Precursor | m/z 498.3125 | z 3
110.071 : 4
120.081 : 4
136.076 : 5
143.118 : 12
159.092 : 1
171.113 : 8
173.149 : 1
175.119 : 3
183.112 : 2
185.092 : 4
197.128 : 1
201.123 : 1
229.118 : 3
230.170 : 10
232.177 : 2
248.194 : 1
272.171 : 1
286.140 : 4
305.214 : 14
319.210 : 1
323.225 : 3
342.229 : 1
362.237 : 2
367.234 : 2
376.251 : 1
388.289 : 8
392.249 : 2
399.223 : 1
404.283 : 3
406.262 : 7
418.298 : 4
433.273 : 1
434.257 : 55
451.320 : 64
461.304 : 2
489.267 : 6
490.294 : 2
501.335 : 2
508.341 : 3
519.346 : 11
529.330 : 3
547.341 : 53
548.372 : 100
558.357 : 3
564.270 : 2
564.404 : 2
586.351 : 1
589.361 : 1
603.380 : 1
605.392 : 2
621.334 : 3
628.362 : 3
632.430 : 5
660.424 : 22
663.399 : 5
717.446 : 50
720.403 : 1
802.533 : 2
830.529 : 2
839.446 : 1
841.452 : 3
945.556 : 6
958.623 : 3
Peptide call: [+304.2071]-EILGLDPK[+304.2071]
Assignment confidence: confident, 99%
Modified residues: a TMTpro tag on the N-terminus and a TMTpro tag on K8; Elemental formula: C56[13C]14H119N11[15N]4O19; Monoisotopic mass: 1491.9158 Da; Explained intensity: 80%; Bond coverage: 7 of 7
Identified fragments:
110.071 : 4 none
120.081 : 4 none
136.076 : 5 none
143.118 : 12 internal-LG-CO
159.092 : 1 none
171.113 : 8 internal-LG
173.149 : 1 none
175.119 : 3 none
183.112 : 2 none
185.092 : 4 none
197.128 : 1 none
201.123 : 1 internal-LD-CO
229.118 : 3 internal-LD
230.170 : 10 none
232.177 : 2 none
248.194 : 1 none
272.171 : 1 none
286.140 : 4 internal-GLD
305.214 : 14 intact tag
319.210 : 1 none
323.225 : 3 none
342.229 : 1 none
362.237 : 2 none
367.234 : 2 none
376.251 : 1 none
388.289 : 8 none
392.249 : 2 none
399.223 : 1 internal-LGLD
404.283 : 3 none
406.262 : 7 a1
418.298 : 4 none
433.273 : 1 none
434.257 : 55 b1
451.320 : 64 y1
461.304 : 2 none
489.267 : 6 none
490.294 : 2 none
501.335 : 2 none
508.341 : 3 none
519.346 : 11 a2
529.330 : 3 b2-H2O
547.341 : 53 b2
548.372 : 100 y2
558.357 : 3 none
564.270 : 2 none
564.404 : 2 none
586.351 : 1 none
589.361 : 1 none
603.380 : 1 none
605.392 : 2 none
621.334 : 3 none
628.362 : 3 none
632.430 : 5 a3
660.424 : 22 b3
663.399 : 5 y3
717.446 : 50 b4
720.403 : 1 none
802.533 : 2 a5
830.529 : 2 b5
839.446 : 1 none
841.452 : 3 none
945.556 : 6 b6
958.623 : 3 none

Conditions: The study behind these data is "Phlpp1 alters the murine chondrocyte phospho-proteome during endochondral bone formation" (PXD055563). The biological material was derived from Mus musculus. Experimental condition: material: chondrocytes; extract: total protein (unenriched); fraction: 08. The peptides come from proteins digested with trypsin. Instrument: Orbitrap Fusion Lumos.